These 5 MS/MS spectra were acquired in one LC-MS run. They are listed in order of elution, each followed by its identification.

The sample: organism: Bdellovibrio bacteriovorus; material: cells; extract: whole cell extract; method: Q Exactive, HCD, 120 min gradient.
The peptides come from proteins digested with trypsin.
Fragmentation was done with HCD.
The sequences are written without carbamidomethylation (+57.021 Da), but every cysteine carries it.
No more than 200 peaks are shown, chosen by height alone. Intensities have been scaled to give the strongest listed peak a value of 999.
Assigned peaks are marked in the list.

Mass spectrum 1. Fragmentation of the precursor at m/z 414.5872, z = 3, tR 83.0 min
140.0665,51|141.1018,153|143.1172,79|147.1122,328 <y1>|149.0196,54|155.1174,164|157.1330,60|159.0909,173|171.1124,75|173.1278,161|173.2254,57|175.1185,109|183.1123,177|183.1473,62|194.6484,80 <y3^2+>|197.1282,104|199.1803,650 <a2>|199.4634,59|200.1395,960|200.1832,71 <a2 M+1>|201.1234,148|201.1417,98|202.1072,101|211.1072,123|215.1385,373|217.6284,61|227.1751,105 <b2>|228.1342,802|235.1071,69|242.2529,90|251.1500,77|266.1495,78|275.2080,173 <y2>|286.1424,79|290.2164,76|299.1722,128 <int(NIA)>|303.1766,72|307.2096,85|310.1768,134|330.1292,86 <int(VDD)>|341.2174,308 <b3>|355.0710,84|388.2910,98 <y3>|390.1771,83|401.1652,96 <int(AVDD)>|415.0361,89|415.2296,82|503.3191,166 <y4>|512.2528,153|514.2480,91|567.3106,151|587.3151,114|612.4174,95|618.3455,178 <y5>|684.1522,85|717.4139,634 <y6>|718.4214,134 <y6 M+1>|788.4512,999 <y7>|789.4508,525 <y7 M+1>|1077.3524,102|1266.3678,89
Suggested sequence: ILNIAVDDLKK (99%)

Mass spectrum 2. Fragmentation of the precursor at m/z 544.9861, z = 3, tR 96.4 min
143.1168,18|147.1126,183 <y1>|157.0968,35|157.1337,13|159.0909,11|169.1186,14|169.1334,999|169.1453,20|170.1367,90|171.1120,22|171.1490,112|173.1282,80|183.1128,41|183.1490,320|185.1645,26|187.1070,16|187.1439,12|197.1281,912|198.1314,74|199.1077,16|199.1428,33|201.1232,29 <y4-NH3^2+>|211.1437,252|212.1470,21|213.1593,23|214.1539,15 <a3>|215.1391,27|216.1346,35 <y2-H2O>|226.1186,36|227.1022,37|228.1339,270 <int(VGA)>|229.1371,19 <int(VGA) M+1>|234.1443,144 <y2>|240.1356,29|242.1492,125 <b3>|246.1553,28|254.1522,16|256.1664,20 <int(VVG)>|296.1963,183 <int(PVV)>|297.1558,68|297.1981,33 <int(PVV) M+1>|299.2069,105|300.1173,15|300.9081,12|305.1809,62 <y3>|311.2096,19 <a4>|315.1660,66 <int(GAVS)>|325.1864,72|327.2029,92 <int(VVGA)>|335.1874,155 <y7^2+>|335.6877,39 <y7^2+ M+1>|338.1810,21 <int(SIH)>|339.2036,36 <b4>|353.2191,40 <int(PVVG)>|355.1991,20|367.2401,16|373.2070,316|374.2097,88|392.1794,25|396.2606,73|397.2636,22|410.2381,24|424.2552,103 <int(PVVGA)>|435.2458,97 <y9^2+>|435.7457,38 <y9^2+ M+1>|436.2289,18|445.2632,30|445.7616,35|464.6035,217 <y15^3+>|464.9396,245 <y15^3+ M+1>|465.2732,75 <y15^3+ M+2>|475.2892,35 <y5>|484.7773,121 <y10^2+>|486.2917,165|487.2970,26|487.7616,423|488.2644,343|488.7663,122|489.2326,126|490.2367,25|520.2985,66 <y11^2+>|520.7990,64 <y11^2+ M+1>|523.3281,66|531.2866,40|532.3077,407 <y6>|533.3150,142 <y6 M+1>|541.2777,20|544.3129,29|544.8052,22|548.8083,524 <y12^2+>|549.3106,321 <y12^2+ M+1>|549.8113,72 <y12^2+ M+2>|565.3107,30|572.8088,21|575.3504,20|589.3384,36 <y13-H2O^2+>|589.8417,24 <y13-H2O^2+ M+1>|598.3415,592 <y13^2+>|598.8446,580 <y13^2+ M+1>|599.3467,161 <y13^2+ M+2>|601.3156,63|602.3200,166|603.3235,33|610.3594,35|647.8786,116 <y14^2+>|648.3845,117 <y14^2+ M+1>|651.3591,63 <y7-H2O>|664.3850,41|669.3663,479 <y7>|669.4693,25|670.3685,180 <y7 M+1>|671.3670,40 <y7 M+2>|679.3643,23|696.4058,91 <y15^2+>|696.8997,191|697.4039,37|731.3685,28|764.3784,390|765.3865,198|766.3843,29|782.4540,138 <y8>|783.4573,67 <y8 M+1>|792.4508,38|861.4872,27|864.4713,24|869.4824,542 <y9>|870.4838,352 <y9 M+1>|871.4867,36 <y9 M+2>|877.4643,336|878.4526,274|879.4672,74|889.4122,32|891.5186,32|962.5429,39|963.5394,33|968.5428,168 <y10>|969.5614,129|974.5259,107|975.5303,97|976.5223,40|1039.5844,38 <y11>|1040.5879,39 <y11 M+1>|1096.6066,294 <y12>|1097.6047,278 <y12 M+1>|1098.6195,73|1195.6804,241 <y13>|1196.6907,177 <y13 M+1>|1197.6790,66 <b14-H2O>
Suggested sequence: AGLPVVGAVSIHGGLASK (99%)
Further peaks fit a co-eluting peptide: LPLYDLPEK [z=2] - b2 211.1437, y3 373.2070, y4 486.2917, y5 601.3156, b5 602.3200, y6 764.3784, y7 877.4643

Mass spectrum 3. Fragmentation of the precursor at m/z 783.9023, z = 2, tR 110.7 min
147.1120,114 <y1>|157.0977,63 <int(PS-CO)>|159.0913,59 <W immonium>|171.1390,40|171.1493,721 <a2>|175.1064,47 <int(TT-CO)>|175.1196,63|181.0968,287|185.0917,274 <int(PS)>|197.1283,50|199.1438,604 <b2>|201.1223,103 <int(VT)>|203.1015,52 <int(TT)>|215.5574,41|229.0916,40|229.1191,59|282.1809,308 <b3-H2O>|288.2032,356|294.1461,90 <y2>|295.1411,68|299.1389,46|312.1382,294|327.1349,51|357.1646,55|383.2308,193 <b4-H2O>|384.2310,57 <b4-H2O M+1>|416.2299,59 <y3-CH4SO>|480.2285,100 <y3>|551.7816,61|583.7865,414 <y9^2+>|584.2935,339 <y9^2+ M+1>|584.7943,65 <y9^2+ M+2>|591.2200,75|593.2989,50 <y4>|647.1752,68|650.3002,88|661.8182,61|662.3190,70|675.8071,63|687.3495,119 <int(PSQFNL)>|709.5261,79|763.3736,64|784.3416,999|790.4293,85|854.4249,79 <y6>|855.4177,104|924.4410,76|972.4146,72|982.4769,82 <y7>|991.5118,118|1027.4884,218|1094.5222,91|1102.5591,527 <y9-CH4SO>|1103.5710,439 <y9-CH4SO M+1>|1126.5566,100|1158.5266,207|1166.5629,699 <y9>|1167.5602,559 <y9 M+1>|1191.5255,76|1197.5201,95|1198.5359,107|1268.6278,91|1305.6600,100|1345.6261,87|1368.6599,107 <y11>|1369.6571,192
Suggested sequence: VVTTPSQFNLWM[Oxidation]K (99%)

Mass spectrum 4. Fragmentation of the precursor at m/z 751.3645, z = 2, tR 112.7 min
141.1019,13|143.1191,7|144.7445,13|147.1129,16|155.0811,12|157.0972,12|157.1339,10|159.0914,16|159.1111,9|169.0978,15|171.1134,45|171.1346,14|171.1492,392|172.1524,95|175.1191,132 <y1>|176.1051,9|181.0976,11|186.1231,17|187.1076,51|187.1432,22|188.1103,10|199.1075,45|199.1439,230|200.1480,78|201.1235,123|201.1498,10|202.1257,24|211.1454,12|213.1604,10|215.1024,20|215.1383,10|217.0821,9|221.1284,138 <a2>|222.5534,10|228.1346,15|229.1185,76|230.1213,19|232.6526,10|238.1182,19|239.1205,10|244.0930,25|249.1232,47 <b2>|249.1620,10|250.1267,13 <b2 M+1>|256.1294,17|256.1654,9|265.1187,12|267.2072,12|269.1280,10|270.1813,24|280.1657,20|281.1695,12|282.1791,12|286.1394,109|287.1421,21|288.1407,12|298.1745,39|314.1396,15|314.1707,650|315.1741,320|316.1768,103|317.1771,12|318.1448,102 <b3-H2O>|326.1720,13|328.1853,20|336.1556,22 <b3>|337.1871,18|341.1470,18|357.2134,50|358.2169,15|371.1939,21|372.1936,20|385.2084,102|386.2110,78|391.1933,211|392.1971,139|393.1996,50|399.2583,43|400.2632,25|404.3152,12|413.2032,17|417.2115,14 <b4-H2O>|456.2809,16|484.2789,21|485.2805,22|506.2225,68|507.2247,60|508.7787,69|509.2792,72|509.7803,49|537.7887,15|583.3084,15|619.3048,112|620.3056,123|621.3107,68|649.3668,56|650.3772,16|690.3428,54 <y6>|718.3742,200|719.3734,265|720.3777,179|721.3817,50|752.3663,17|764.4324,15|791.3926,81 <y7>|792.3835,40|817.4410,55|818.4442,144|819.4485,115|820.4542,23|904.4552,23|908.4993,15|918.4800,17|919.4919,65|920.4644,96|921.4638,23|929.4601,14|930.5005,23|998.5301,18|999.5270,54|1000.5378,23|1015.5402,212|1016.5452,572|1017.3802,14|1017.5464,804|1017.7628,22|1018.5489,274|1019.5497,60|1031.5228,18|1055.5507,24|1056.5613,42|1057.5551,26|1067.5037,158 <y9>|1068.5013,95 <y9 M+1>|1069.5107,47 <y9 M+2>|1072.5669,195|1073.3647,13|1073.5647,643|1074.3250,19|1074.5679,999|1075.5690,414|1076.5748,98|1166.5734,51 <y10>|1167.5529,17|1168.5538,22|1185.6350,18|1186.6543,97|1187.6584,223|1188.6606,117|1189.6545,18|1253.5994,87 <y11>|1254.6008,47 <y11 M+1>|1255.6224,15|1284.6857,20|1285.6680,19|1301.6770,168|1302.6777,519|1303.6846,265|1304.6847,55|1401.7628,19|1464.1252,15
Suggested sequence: TFSVFETGESLER (90%)
Further peaks fit a co-eluting peptide: VVDLGPTVVLDSER [z=2] - b2 199.1439, b3 314.1707, y3 391.1933, b5 484.2789, y4 506.2225, y5 619.3048, y6 718.3742, y7 817.4410, y9 1015.5402, y10 1072.5669

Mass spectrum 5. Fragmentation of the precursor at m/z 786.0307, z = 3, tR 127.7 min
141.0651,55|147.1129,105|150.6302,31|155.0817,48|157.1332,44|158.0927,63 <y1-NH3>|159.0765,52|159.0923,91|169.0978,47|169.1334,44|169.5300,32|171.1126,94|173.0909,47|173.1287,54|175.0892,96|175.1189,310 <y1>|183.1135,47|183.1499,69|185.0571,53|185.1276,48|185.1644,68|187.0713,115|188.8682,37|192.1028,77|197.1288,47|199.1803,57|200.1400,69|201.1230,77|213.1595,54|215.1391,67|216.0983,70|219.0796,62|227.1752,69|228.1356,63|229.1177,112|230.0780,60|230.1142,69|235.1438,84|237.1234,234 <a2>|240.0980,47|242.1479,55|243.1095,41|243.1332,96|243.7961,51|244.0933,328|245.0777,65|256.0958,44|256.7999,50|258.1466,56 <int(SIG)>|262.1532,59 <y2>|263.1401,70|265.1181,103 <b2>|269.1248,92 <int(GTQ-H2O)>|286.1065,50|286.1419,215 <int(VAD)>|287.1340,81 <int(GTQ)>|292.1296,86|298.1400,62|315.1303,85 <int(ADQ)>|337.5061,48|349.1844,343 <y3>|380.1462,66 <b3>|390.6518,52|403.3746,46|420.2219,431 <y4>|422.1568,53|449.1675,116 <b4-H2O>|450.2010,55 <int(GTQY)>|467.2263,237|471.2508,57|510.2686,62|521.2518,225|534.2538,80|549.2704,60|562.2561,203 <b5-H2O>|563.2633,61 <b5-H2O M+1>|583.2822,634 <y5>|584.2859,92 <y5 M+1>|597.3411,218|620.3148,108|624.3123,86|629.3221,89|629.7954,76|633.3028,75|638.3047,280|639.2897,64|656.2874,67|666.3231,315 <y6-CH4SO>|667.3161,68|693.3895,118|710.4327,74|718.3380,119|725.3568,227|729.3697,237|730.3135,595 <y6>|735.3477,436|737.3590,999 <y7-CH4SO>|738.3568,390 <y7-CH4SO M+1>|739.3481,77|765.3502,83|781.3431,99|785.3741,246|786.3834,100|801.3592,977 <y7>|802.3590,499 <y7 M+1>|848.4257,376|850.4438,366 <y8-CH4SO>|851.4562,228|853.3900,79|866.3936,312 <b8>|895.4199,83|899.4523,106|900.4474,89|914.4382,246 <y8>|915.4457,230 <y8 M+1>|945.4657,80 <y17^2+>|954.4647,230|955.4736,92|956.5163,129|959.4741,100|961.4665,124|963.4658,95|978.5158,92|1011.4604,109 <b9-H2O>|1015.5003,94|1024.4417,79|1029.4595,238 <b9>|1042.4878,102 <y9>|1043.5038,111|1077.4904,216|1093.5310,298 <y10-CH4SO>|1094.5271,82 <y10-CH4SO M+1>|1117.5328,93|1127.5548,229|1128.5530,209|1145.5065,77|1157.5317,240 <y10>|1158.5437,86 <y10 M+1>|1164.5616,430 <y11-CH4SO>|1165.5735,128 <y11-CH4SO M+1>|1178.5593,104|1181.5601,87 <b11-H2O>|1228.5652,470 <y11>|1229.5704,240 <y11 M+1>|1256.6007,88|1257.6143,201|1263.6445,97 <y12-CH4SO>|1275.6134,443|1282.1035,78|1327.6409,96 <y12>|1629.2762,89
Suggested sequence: YTDSIGTQYVADQLAM[Oxidation]YASSR (99%)